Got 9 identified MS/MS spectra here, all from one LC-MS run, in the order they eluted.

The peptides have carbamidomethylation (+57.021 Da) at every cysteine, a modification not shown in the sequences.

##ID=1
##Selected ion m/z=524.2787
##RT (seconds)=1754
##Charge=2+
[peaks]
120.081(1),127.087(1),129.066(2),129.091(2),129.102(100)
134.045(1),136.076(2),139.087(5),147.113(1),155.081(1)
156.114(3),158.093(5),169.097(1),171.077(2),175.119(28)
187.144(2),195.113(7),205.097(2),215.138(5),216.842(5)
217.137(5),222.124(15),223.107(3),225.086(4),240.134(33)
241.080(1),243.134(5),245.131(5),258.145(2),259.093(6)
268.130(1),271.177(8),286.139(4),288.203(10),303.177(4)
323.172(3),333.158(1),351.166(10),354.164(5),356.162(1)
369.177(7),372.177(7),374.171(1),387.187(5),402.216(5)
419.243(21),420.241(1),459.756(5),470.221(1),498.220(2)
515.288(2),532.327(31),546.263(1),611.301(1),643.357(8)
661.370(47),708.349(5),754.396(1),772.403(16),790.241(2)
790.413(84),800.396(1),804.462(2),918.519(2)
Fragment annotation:
y1 +R 175.119
y2 +L 288.203
y3 +M 419.243
y4 +L 532.327
y5 +E 661.370
y6 +E 790.413
y7 2+ +K 459.756
b2 +EK 258.145
b3 +E 387.187
y1-NH3 158.093
y2-NH3 271.177
y3-NH3 402.216
y5-H2O 643.357
y6-H2O 772.403
b2-H2O 240.134
b3-H2O 369.177
b4-H2O 498.220
b5-H2O 611.301
internal EL-CO 215.138
internal LM-CO 217.137
internal EE-H2O 241.080
internal EL 243.134
internal LM 245.131
internal EE 259.093
internal EEL-H2O 354.164
internal ELM-H2O 356.162
internal EEL 372.177
internal ELM 374.171
What it could be:
#1 EKEELMLR | very strong
Mods: none; Calculated monoisotopic mass: 1046.5430 Da; Precursor mass error: -0.2 ppm; Cleavages seen: 7 of 7; Neutral mass: 1046.543 Da; Residues whose order the peaks leave open: none

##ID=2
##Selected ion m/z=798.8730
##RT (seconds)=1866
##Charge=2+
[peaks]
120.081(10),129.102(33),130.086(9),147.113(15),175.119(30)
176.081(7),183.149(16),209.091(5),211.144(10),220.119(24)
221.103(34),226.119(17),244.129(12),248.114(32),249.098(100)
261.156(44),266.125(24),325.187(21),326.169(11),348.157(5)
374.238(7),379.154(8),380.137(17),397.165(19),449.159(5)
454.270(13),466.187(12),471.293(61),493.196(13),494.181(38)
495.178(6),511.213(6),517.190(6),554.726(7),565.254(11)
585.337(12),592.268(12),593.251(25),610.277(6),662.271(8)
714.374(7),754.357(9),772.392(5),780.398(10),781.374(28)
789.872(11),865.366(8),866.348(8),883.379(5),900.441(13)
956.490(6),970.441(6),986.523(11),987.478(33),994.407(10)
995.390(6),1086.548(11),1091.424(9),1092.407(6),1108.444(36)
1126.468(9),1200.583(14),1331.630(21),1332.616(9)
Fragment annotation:
y1 +K 147.113
y2 +N 261.156
y3 +L 374.238
y4 +P 471.293
y5 +N 585.337
y6 +E 714.374
y8 +GE 900.441
y9 +S 987.478
y10 +V 1086.548
y11 +N 1200.583
y12 +M 1331.630
b2 +QH 266.125
b3 +M 397.165
b4 +N 511.213
b5 +V 610.277
b8 +SGE 883.379
b10 +EN 1126.468
y1-H2O 129.102
y1-NH3 130.086
y2-NH3 244.129
y4-NH3 454.270
y9-NH3 970.441
b2-H2O 248.114
b2-NH3 249.098
b3-H2O 379.154
b3-NH3 380.137
b4-H2O 493.196
b4-NH3 494.181
b5-H2O 592.268
b5-NH3 593.251
b8-H2O 865.366
b8-NH3 866.348
b9-H2O 994.407
b9-NH3 995.390
b10-H2O 1108.444
b10-H2O 2+ 554.726
precursor-H2O 2+ 789.872
internal PL-CO 183.149
internal PL 211.144
internal NPL 325.187
What it could be:
#1 QHMNVSGEENPLNK | very strong
Mods: none; Calculated monoisotopic mass: 1595.7362 Da; Precursor mass error: -3.0 ppm; Cleavages seen: 11 of 13; Neutral mass: 1595.731 Da; Residues whose order the peaks leave open: Q1-H2, G7-E8

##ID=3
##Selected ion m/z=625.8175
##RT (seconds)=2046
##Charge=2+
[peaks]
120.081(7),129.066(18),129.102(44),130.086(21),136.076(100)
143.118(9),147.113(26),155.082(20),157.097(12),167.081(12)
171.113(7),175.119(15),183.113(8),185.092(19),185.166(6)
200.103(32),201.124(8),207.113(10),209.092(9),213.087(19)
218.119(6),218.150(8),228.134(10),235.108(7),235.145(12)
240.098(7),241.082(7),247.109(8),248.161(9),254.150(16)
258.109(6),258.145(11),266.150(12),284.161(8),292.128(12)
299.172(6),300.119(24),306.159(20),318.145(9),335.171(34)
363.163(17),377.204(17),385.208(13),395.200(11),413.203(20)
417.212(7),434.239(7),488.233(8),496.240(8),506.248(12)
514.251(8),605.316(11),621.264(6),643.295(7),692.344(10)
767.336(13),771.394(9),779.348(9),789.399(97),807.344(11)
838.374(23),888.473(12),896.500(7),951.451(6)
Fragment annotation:
y1 +K 147.113
y3 +TE 377.204
y4 +E 506.248
y5 +V 605.316
y6 +S 692.344
y7 +P 789.399
y7 2+ 395.200
y8 +V 888.473
b2 +AG 129.066
b3 +A 200.103
b4 +Y 363.163
y1-H2O 129.102
y1-NH3 130.086
y2-H2O 258.145
y4-H2O 488.233
y7-H2O 771.394
a4 335.171
internal PS-CO 157.097
internal PS-H2O 167.081
internal PS 185.092
internal AY-CO 207.113
internal AY 235.108
internal VPS-H2O 266.150
internal VPS 284.161
internal GAY 292.128
internal PSVE 413.203
internal PSVET 514.251
internal PSVETE 643.295
Y immonium 136.076
What it could be:
#1 AGAYVPSVETEK | very strong
Mods: none; Calculated monoisotopic mass: 1249.6190 Da; Precursor mass error: +1.1 ppm; Cleavages seen: 9 of 11; Neutral mass: 1249.620 Da; Residues whose order the peaks leave open: A1-G2, T10-E11

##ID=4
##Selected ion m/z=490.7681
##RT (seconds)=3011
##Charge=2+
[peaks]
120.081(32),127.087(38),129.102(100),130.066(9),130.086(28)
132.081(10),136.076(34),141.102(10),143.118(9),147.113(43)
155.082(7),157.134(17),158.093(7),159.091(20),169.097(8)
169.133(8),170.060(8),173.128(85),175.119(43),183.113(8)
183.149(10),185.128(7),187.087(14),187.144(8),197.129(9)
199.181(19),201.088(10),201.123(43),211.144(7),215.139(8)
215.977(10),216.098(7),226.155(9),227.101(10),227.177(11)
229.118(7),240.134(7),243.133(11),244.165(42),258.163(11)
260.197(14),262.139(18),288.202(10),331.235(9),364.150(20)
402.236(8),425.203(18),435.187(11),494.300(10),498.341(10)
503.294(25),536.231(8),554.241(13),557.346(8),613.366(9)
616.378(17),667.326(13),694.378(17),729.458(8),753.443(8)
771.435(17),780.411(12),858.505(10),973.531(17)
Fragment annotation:
y1 +K 147.113
y2 +D 262.139
y3 +Y 425.203
y4 +E 554.241
y5 +L 667.326
y6 +L 780.411
b2 +SL 201.123
y1-H2O 129.102
y1-NH3 130.086
y4-H2O 536.231
b2-H2O 183.113
a2 173.128
Y immonium 136.076
What it could be:
#1 SLLLEYDK | very strong
Mods: none; Calculated monoisotopic mass: 979.5226 Da; Precursor mass error: -1.0 ppm; Cleavages seen: 6 of 7; Neutral mass: 979.522 Da; Residues whose order the peaks leave open: S1-L2

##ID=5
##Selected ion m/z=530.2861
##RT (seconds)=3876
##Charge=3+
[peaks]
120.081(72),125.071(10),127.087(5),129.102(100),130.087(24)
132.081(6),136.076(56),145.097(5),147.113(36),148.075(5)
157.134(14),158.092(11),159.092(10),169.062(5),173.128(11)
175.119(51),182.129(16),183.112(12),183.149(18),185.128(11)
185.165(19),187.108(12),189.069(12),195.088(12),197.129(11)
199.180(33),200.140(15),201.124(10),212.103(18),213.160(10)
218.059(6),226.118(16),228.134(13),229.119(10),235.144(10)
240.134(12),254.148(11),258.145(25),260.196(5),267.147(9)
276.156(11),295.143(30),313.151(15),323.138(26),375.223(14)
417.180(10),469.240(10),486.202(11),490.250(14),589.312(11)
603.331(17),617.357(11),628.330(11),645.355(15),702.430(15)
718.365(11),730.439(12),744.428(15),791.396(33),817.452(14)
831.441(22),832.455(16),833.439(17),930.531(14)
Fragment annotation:
y1 +K 147.113
y2 +E 276.156
y3 +V 375.223
y4 +D 490.250
y5 +L 603.331
y7 +GM 791.396
y1-H2O 129.102
y1-NH3 130.087
y2-H2O 258.145
internal PNT 313.151
internal GMLD 417.180
F immonium 120.081
What it could be:
#1 FKPNTPIGMLDVEK | strong
Mods: none; Calculated monoisotopic mass: 1587.8331 Da; Precursor mass error: +2.1 ppm; Cleavages seen: 6 of 13; Neutral mass: 1587.836 Da; Residues whose order the peaks leave open: F1-I7, G8-M9

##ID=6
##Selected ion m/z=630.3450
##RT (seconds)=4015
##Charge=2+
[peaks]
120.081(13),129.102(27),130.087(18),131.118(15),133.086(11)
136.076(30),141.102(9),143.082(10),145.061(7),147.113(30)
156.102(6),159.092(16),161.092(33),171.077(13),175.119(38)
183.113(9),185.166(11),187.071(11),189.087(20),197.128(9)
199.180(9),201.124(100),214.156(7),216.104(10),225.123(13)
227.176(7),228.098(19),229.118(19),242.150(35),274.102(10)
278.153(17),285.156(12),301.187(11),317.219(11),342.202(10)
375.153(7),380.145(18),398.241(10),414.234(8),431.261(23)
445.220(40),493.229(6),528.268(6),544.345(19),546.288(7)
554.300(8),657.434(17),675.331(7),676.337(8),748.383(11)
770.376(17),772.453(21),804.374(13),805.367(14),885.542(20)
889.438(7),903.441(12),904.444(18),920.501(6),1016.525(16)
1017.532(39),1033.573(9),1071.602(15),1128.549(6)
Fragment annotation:
y1 +K 147.113
y3 +GL 317.219
y4 +N 431.261
y5 +I 544.345
y6 +I 657.434
y7 +D 772.453
y8 +L 885.542
y10 +GE 1071.602
b2 +TS 189.087
b4 +GE 375.153
y1-H2O 129.102
y1-NH3 130.087
y4-NH3 414.234
b2-H2O 171.077
b3-H2O 228.098
a2 161.092
internal SGE 274.102
internal ING 285.156
internal LDI 342.202
internal IING 398.241
What it could be:
#1 TSGELDIINGLK | very strong
Mods: none; Calculated monoisotopic mass: 1258.6769 Da; Precursor mass error: -1.1 ppm; Cleavages seen: 8 of 11; Neutral mass: 1258.675 Da; Residues whose order the peaks leave open: T1-S2, G3-E4, G10-L11

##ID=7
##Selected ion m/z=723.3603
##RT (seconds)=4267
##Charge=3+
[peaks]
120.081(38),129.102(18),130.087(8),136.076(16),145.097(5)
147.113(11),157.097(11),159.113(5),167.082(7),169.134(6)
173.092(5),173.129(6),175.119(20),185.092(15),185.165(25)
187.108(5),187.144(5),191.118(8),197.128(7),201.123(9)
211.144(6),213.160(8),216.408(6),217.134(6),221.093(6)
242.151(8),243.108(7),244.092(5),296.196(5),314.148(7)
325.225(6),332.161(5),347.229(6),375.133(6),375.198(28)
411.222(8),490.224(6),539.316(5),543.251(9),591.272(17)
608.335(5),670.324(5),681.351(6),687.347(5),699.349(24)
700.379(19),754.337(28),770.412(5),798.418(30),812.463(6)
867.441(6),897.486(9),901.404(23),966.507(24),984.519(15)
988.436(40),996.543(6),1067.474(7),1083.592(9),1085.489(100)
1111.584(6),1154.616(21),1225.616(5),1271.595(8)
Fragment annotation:
y1 +R 175.119
y3 +AE 375.198
y4 +D 490.224
y5 +T 591.272
y6 +Y 754.337
y7 +F 901.404
y8 +S 988.436
y9 +P 1085.489
y9 2+ 543.251
y11 +SV 1271.595
b3 +KPV 325.225
b5 +VD 539.316
b6 +C 699.349
b7 +V 798.418
b8 +V 897.486
b9 +S 984.519
b10 +V 1083.592
y9-H2O 1067.474
b9-H2O 966.507
internal PS-CO 157.097
internal VS-CO 159.113
internal PS-H2O 167.082
internal PV-CO 169.134
internal PS 185.092
internal VS 187.108
internal PV 197.128
internal PVV 296.196
internal PSF-H2O 314.148
internal PSF 332.161
internal VDC 375.133
internal PVVD 411.222
internal PVVDCV 670.324
F immonium 120.081
Y immonium 136.076
What it could be:
#1 KPVVDCVVSVPSFYTDAER | very strong
Mods: only the fixed ones; Calculated monoisotopic mass: 2167.0620 Da; Precursor mass error: -1.3 ppm; Cleavages seen: 14 of 18; Neutral mass: 2167.059 Da; Residues whose order the peaks leave open: K1-V3, V4-D5, A17-E18

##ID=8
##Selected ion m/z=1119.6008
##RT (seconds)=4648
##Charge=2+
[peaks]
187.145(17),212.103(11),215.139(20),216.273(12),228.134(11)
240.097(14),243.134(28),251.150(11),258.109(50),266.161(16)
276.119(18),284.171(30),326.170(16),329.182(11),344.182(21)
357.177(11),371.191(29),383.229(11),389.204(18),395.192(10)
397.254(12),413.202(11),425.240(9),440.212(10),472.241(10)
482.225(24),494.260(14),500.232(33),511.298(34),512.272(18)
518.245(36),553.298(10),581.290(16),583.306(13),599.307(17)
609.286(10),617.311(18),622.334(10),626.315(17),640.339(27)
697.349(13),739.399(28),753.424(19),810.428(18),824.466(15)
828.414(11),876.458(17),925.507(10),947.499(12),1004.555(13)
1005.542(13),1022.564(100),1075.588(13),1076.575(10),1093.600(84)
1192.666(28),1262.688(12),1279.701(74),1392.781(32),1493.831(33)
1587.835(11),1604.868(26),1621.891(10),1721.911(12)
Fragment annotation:
y2 +HK 284.171
y3 +L 397.254
y4 +N 511.298
y5 +E 640.339
y6 +L 753.424
y7 +A 824.466
y8 +T 925.507
y9 +P 1022.564
y10 +A 1093.600
y11 +V 1192.666
y12 +S 1279.701
y13 +L 1392.781
y14 +T 1493.831
y15 +Q 1621.891
b3 +SST 276.119
b4 +L 389.204
b5 +E 518.245
b6 +V 617.311
y2-H2O 266.161
y5-H2O 622.334
y9-H2O 1004.555
y9-NH3 1005.542
y10-H2O 1075.588
y10-NH3 1076.575
y15-NH3 1604.868
b3-H2O 258.109
b4-H2O 371.191
b5-H2O 500.232
b6-H2O 599.307
b8-H2O 828.414
internal TL-CO 187.145
internal TL 215.139
internal VQ 228.134
internal LE 243.134
internal LH 251.150
internal TLE-H2O 326.170
internal VQT 329.182
internal TLE 344.182
internal EVQ 357.177
internal PTAL 383.229
internal PTALE 512.272
internal PTALEN 626.315
What it could be:
#1 SSTLEVQTLSVAPTALENLHK | very strong
Mods: none; Calculated monoisotopic mass: 2237.1903 Da; Precursor mass error: -1.5 ppm; Cleavages seen: 17 of 20; Neutral mass: 2237.187 Da; Residues whose order the peaks leave open: S1-T3, H20-K21

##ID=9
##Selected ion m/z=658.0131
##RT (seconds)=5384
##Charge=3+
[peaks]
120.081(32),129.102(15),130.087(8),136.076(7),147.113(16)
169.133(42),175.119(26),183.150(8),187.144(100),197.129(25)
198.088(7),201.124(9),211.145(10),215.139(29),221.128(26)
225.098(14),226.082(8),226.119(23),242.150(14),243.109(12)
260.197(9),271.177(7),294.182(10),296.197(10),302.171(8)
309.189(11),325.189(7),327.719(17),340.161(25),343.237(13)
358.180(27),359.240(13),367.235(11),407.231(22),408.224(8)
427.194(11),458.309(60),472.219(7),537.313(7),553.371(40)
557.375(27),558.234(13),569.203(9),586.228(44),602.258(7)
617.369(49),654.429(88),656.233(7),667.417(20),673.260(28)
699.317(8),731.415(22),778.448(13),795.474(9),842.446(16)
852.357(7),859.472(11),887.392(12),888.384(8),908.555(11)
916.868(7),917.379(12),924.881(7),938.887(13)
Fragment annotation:
y1 +K 147.113
y2 +I 260.197
y3 +M[+15.9949] 407.231
y5 +PL 617.369
y5 2+ 309.189
y6 +N 731.415
y7 +Q 859.472
b2 +TI 215.139
b3 +S 302.171
b8 887.392
y1-H2O 129.102
y1-NH3 130.087
y5-CH4SO 553.371
y6-CH4SO 667.417
y7-CH4SO 795.474
y7-NH3 842.446
y8-CH4SO 908.555
b2-H2O 197.129
a2 187.144
internal NPL 325.189
internal PQN 340.161
internal PLM[+15.9949] 358.180
internal SPQN 427.194
internal NPLM[+15.9949] 472.219
internal PQNMD 586.228
internal PQNMDI 699.317
What it could be:
#1 TISPQNMDILQNPLM[+15.9949]IK | very strong
Mods: oxidation on M15; Calculated monoisotopic mass: 1971.0169 Da; Precursor mass error: +0.3 ppm; Cleavages seen: 9 of 16; Neutral mass: 1971.017 Da; Residues whose order the peaks leave open: T1-I2, P4-D8, P13-L14

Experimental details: The biological material was derived from Mus musculus. Sample conditions: material: prostate; treatment: untreated; time: 8 weeks. enzyme=trypsin. Fragment spectra were generated by HCD and measured on Q Exactive.